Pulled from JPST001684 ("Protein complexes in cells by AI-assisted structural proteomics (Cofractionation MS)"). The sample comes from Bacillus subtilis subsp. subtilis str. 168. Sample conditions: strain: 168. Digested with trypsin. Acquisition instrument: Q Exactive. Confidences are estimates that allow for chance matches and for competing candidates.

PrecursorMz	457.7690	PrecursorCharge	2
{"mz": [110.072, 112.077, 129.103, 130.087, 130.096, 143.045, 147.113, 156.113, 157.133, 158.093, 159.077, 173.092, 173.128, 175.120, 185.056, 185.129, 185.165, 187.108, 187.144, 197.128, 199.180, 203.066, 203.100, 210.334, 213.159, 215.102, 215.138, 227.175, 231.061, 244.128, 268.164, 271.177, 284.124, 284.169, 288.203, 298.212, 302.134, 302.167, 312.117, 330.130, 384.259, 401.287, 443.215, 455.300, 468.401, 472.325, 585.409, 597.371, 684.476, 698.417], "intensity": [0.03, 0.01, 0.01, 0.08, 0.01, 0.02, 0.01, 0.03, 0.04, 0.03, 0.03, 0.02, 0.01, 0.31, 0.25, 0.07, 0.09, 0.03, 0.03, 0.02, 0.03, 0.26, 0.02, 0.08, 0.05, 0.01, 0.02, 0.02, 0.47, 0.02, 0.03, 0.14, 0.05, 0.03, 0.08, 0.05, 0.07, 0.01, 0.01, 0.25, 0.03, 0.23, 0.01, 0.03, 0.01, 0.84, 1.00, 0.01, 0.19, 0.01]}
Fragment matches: 175.120 = y1 | 288.203 = y2 | 401.287 = y3 | 472.325 = y4 | 585.409 = y5 | 684.476 = y6 | 231.061 = b2 | 330.130 = b3 | 443.215 = b4 | 158.093 = y1-NH3 | 271.177 = y2-NH3 | 384.259 = y3-NH3 | 455.300 = y4-NH3 | 312.117 = b3-H2O | 203.066 = a2 | 302.134 = a3 | 157.133 = internal-LA-CO | 185.129 = internal-LA | 185.165 = internal-VL-CO | 187.108 = internal-DV-CO | 199.180 = internal-IL-CO | 213.159 = internal-VL | 215.102 = internal-DV | 227.175 = internal-IL | 298.212 = internal-LAI
Assignment: DDVLAILR
P(correct): 0.99
Not ruled out: n/a
Mass error: +0.2 ppm | Explained intensity: 84% | Cleavages seen: 6 of 7 | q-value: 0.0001 | Source protein: Probable NADH-dependent butanol dehydrogenase 2 (yugK, O05240) | Location: 380-387 | Neutral mass: 913.523 Da